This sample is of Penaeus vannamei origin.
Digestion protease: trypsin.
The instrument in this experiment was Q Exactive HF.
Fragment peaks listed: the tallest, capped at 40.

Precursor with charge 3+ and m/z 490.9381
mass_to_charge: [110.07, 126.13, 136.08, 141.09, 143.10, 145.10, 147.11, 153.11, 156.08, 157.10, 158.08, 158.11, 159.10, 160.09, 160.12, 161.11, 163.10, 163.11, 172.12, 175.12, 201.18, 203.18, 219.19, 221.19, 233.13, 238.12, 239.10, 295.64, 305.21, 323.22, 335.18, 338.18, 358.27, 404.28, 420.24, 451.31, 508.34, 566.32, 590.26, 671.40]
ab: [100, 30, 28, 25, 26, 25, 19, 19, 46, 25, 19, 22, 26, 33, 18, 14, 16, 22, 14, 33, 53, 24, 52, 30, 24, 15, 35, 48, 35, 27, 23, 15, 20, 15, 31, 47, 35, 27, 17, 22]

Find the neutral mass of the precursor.
Result 1469.792 Da; calc: (m/z − 1.00728) × 3.

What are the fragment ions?
110.07 imm. H | 295.64 b5 2+ | 451.31 y1 | 508.34 y2 | 136.08 imm. Y | 671.40 y3 | 590.26 b5 | 338.18 b3 | 238.12 b4 2+

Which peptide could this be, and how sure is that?
1) HTVHDLPYGK[iTRAQ8plex]	confident

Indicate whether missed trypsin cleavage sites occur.
None present.

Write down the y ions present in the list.
y1, y2 and y3.